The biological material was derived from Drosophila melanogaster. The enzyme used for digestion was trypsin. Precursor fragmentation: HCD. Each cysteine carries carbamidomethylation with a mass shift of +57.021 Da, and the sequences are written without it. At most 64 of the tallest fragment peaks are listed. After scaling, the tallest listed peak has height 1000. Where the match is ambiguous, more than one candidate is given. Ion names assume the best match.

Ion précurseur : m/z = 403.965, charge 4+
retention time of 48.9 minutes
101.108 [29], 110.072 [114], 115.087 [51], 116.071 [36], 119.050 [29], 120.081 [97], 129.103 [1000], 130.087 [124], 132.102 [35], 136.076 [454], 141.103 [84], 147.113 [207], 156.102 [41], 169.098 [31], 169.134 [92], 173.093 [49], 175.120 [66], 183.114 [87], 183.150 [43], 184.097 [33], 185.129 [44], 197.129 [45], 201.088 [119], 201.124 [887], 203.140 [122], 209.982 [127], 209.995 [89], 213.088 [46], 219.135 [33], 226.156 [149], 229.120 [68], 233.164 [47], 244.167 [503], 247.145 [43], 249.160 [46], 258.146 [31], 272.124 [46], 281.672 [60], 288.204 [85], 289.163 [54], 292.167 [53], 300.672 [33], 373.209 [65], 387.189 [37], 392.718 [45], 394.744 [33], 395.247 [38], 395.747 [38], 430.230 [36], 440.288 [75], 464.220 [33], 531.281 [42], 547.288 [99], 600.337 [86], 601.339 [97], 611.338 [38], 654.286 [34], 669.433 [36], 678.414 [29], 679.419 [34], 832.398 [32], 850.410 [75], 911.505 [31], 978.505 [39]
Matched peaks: immonium K 101.108, immonium H 110.072, y1-H2O 129.103, y1-NH3 130.087, immonium Y 136.076, y1 147.113, internal PV-CO 169.134, internal PV 197.129, a2 201.124, y2-H2O 226.156, b2 229.120, y2 244.167, internal YK 292.167, y7-H2O++ 394.744, y4 440.288, y10++ 547.288, y11++ 611.338, y6 669.433
Candidate: DLYKGDDHTKPVPK
Reliability: near certain
Mods: none | Elemental formula: C72H113N19O23 | Share of listed intensity explained: 62% | Bonds covered: 7 of 13 | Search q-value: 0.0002 | Source protein: Citrate transport protein (sea, Q7KSQ0) | Species: Drosophila melanogaster | Measured neutral mass: 1611.831 Da